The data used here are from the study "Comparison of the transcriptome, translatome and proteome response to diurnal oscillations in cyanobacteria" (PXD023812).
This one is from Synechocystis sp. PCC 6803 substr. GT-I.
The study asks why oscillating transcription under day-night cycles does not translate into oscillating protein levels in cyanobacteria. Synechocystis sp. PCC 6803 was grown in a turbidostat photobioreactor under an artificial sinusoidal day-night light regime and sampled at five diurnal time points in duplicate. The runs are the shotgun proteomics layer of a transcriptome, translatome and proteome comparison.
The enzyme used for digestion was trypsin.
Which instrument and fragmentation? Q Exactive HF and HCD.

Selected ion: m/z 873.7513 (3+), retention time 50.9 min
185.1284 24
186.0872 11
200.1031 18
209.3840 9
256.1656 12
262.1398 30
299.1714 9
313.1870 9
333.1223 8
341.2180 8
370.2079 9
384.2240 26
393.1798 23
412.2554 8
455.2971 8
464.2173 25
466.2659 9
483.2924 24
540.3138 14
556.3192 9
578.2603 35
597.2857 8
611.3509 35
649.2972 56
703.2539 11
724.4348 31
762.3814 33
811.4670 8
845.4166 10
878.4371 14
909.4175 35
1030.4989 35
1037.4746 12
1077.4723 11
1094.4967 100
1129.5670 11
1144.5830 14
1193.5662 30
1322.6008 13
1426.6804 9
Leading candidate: AIAQVGAISAGNDEEVGQM(ox)IANAMDK, probability 99%
Modified residues: oxidation on M19; Elemental formula: C107H179N31O41S2; Precursor error: +0.2 ppm; Bonds covered: 19 of 25; Taxon: Synechocystis sp.; Measured neutral mass: 2618.232 Da
Ions assigned: b2 (185.1284) | internal GQ (186.0872) | internal AQ (200.1031) | b3 (256.1656) | y2 (262.1398) | internal AQV (299.1714) | internal IAQ (313.1870) | internal GQM(ox) (333.1223) | internal VGAI (341.2180) | internal IANA (370.2079) | b4 (384.2240) | y3 (393.1798) | internal IAQV (412.2554) | a5 (455.2971) | y4 (464.2173) | b5-NH3 (466.2659) | b5 (483.2924) | b6 (540.3138) | y5 (578.2603) | y11^2 (597.2857) | b7 (611.3509) | y6 (649.2972) | b8 (724.4348) | y7 (762.3814) | b9 (811.4670) | y8-CH4SO (845.4166) | y8 (909.4175) | y10-CH4SO (1030.4989) | y9 (1037.4746) | y10-NH3 (1077.4723) | y10 (1094.4967) | y11-CH4SO (1129.5670) | y11 (1193.5662) | y12 (1322.6008) | b15 (1426.6804)